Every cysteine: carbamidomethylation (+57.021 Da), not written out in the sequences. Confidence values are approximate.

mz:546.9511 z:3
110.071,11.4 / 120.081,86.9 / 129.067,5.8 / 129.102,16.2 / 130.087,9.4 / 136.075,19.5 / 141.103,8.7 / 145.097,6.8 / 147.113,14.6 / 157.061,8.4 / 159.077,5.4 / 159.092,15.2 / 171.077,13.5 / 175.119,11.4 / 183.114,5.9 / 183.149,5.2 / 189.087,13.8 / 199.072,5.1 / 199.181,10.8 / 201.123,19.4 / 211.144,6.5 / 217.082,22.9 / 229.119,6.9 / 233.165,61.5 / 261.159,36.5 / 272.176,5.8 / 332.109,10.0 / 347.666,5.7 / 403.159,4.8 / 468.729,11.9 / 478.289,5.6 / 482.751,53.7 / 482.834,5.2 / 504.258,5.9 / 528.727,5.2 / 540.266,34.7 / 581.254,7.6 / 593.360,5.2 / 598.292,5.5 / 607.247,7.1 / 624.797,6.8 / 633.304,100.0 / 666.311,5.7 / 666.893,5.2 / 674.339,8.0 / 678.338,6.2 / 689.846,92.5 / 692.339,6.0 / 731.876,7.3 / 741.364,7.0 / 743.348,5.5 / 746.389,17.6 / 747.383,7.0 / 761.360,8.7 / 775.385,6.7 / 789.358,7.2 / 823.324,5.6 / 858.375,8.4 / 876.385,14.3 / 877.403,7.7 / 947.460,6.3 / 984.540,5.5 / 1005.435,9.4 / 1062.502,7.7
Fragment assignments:
* 633.304 = y10 2+
* 689.846 = y11 2+
* 120.081 = imm F
* 233.165 = a2
* 482.751 = y8 2+
* 261.159 = b2
* 540.266 = y9 2+
* 217.082 = int(DT)
* 746.389 = y12 2+
* 159.092 = imm W
* 189.087 = int(DT-CO)
* 175.119 = y1
* 1062.502 = y9-NH3
* 624.797 = y10-NH3 2+
* 775.385 = y6-NH3
* 947.460 = y8-NH3
* 129.067 = int(AG)
* 478.289 = y3
* 199.072 = int(DT-H2O)
* 403.159 = int(WDT)
Likeliest peptide: FLIWDTAGQERFR [99%]
Elemental formula: C76H111N21O20 | Calculated monoisotopic mass: 1637.8314 Da | Explained intensity: 62% | Neutral mass: 1637.831 Da

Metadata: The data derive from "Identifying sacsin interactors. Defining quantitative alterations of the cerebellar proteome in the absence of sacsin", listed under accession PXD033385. The study's record names Homo sapiens and Mus musculus. Conditions of this sample: strain: C57BL/6; material: cerebellum; genotype: wild type; extract: whole tissue lysate (8 M urea); method: Orbitrap Exploris 480. Protease for the digest: trypsin. Fragmented by HCD.